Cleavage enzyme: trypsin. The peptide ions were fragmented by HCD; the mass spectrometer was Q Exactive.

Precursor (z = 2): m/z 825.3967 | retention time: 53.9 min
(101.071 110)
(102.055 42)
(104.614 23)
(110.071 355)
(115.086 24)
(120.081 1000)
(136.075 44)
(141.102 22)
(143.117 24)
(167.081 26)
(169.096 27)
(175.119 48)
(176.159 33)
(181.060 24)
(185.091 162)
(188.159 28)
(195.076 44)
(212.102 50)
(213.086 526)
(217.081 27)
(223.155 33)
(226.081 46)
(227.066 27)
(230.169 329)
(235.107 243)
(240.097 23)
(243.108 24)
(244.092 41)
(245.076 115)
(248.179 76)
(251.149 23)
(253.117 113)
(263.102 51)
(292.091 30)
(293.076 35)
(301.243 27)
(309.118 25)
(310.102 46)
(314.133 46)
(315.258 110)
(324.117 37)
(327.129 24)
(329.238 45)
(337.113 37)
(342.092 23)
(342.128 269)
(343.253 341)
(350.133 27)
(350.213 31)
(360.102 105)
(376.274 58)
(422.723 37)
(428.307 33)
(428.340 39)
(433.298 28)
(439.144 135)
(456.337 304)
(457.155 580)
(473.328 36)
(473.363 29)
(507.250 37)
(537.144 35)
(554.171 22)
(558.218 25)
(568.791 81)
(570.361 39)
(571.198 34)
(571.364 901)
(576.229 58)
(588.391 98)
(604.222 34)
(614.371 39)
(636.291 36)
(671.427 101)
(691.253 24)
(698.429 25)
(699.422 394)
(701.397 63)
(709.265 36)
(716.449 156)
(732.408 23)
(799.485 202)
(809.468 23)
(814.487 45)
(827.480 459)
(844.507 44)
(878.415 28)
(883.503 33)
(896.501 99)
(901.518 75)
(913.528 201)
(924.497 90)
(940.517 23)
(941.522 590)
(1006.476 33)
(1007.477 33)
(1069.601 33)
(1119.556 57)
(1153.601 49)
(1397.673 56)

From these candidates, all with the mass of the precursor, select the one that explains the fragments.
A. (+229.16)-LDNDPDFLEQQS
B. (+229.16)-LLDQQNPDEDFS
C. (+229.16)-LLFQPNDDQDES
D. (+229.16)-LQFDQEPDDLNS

Answer: B ((+229.16)-LLDQQNPDEDFS).

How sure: 0.99
Interpreted peaks: 120.081: imm(F) | 571.364: b3 | 941.522: b6 | 457.155: int. PDED | 213.086: int. PD | 827.480: b5 | 699.422: b4 | 343.253: b1 | 230.169: intact tag | 456.337: b2 | 342.128: int. PDE | 235.107: y2-H2O | 799.485: a5 | 913.528: a6 | 185.091: int. PD-CO | 245.076: int. DE | 253.117: y2 | 101.071: imm(Q) | 315.258: a1 | 360.102: int. DED | 671.427: a4 | 924.497: b6-NH3 | 1397.673: b10 | 263.102: int. DF | 212.102: int. NP | 1153.601: b8 | 102.055: imm(E) | 244.092: int. DQ | 428.340: a2 | 324.117: int. PDE-H2O | 709.265: y6 | 604.222: int. PDEDF | 227.066: int. DE-H2O | 217.081: int. DE-CO | 350.133: y3-H2O | 327.129: int. NPD | 243.108: int. QN | 691.253: y6-H2O | 809.468: b5-H2O | 342.092: int. DED-H2O